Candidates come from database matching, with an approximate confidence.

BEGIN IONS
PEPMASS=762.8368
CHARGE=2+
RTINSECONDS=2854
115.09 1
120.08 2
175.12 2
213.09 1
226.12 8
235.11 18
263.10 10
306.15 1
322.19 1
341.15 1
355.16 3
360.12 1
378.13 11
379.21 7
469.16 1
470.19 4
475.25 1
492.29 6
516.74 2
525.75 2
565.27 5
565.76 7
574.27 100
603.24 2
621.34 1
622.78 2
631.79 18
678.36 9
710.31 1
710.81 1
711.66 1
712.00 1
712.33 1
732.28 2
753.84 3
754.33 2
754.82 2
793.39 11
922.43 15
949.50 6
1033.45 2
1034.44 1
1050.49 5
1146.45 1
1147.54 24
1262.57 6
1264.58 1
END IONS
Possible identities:
1) DFDPQEDGELGFR | 0.99
Molecular formula: C66H93N17O25
Explained intensity: 91%
Bond coverage: 11 of 12
From protein: Growth factor receptor-bound protein 2 (GRB2, P62993)
Annotated peaks: 120.08 imm F, 175.12 y1, 213.09 int DP, 226.12 int PQ, 235.11 a2, 263.10 b2, 322.19 y2, 341.15 int DPQ, 355.16 int PQE, 360.12 b3-H2O, 378.13 b3, 379.21 y3, 470.19 int DPQE, 492.29 y4, 516.74 y9-H2O++, 525.75 y9++, 565.27 y10-H2O++, 565.76 y10-NH3++, 574.27 y10++, 603.24 b5, 621.34 y5, 622.78 y11-H2O++, 631.79 y11++, 678.36 y6, 732.28 b6, 793.39 y7, 922.43 y8, 1050.49 y9, 1147.54 y10, 1262.57 y11

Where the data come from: Taxon: Homo sapiens. Fragmentation mode: HCD.